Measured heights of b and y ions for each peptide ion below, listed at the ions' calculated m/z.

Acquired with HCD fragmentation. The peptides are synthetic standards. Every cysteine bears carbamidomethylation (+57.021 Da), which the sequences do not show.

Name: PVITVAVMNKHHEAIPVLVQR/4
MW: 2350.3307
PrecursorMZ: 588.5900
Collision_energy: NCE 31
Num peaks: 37
175.119 8 y1+
197.128 47 b2+
258.169 1 y4++
303.178 6 y2+
310.213 15 b3+
356.229 40 y6++
402.246 19 y3+
411.260 7 b4+
486.262 5 b13+++
509.942 15 b14+++
515.330 54 y4+
547.636 9 b15+++
579.987 5 b16+++
581.366 11 b6+
614.398 22 y5+
649.870 3 y11++
664.369 3 b12++
680.434 3 b7+
681.382 2 y18+++
711.451 100 y6+
719.077 4 y19+++
728.890 3 b13++
752.100 2 y20+++
764.409 14 b14++
770.939 3 y13++
820.951 11 b15++
836.459 6 y14++
885.993 4 y15++
895.572 6 y8+
919.011 3 b17++
921.512 6 y16++
925.518 1 b9+
971.046 3 y17++
1021.570 3 y18++
1024.615 3 y9+
1161.674 2 y10+
1298.733 1 y11+

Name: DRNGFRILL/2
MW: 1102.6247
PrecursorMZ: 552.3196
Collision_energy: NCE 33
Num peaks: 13
132.102 5 y1+
245.186 9 y2+
272.135 6 b2+
373.688 20 b6++
386.178 2 b3+
430.230 5 b7++
486.772 13 b8++
494.806 100 y8++
514.371 2 y4+
590.268 3 b5+
661.440 3 y5+
718.461 10 y6+
832.504 18 y7+

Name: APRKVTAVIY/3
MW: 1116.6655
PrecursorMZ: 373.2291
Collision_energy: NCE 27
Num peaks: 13
169.097 2 b2+
182.081 100 y1+
295.165 4 y2+
325.198 2 b3+
327.208 6 b6++
362.727 20 b7++
412.261 70 b8++
453.293 3 b4+
468.803 14 b9++
552.362 13 b5+
653.409 10 b6+
724.446 19 b7+
823.515 37 b8+

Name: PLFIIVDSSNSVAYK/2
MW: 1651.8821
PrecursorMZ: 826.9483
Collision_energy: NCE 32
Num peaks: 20
147.113 7 y1+
211.144 76 b2+
310.176 9 y2+
358.213 100 b3+
381.213 14 y3+
471.297 49 b4+
480.282 5 y4+
567.314 6 y5+
584.381 16 b5+
681.357 5 y6+
683.449 4 b6+
768.389 7 y7+
798.476 2 b7+
855.421 19 y8+
970.448 33 y9+
1069.516 49 y10+
1182.600 42 y11+
1295.684 17 y12+
1442.753 15 y13+
1555.837 2 y14+

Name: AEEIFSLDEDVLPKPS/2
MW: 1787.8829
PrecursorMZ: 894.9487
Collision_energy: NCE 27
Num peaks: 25
201.087 43 b2+
203.103 50 y2+
330.130 90 b3+
331.198 12 y3+
428.250 100 y4+
443.214 34 b4+
541.334 39 y5+
590.282 12 b5+
640.403 7 y6+
673.846 1 y12++
677.314 7 b6+
755.430 6 y7+
790.398 4 b7+
884.472 8 y8+
905.425 3 b8+
999.499 30 y9+
1034.468 2 b9+
1112.583 18 y10+
1149.495 6 b10+
1199.615 47 y11+
1248.563 7 b11+
1346.684 51 y12+
1361.647 4 b12+
1459.768 8 y13+
1588.810 3 y14+

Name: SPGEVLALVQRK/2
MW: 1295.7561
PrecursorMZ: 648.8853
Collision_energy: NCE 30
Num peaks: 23
147.113 10 y1+
185.092 18 b2+
242.114 13 b3+
303.214 8 y2+
371.156 54 b4+
414.277 2 y7++
431.272 19 y3+
463.811 6 y8++
470.225 38 b5+
528.332 6 y9++
530.341 32 y4+
556.843 25 y10++
575.833 13 b11++
583.309 17 b6+
605.369 53 y11++
643.425 43 y5+
654.346 14 b7+
714.462 86 y6+
767.430 10 b8+
827.546 100 y7+
866.498 3 b9+
926.615 60 y8+
1112.679 35 y10+

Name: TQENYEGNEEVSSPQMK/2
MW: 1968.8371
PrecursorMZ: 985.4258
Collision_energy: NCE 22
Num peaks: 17
230.114 33 b2+
359.156 22 b3+
473.199 22 b4+
503.265 100 y4+
590.297 44 y5+
636.262 33 b5+
677.329 78 y6+
765.305 33 b6+
776.397 33 y7+
870.873 33 y15++
905.440 22 y8+
1034.482 22 y9+
1065.412 11 b9+
1205.547 56 y11+
1293.523 33 b11+
1334.589 44 y12+
1467.587 22 b13+

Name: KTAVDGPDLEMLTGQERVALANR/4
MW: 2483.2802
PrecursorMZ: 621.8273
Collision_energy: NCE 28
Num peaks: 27
175.119 3 y1+
301.187 1 b3+
392.695 3 b8++
400.255 6 b4+
443.253 2 y12+++
449.237 2 b9++
464.770 2 y8++
473.283 2 y4+
486.933 2 y13+++
513.759 4 b10++
515.282 5 b5+
528.799 3 y9++
544.320 2 y5+
557.310 48 y10++
572.304 6 b6+
579.279 4 b11++
607.834 100 y11++
664.376 67 y12++
686.345 3 b13++
729.896 64 y13++
784.384 24 b8+
794.417 27 y14++
850.959 2 y15++
897.468 11 b9+
908.473 1 y16++
1026.510 19 b10+
1157.551 7 b11+

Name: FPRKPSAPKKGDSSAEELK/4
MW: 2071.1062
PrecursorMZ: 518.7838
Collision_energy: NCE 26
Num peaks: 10
147.113 12 y1+
260.197 38 y2+
437.251 25 b12+++
515.270 12 y15+++
518.282 100 y4+
561.965 25 b16+++
604.979 75 b17+++
642.353 25 y18+++
642.674 38 b18+++
644.841 25 y12++

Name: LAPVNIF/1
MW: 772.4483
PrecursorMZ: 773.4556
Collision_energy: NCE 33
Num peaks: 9
185.128 10 b2+
279.170 7 y2+
282.181 48 b3+
381.250 12 b4+
393.213 21 y3+
495.293 43 b5+
589.334 100 y5+
608.377 31 b6+
660.372 10 y6+

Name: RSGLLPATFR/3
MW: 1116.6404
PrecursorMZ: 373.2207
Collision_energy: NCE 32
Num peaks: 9
175.119 18 y1+
296.166 20 y5++
301.162 20 b3+
322.187 5 y2+
414.246 100 b4+
423.235 27 y3+
494.272 51 y4+
527.330 30 b5+
591.325 65 y5+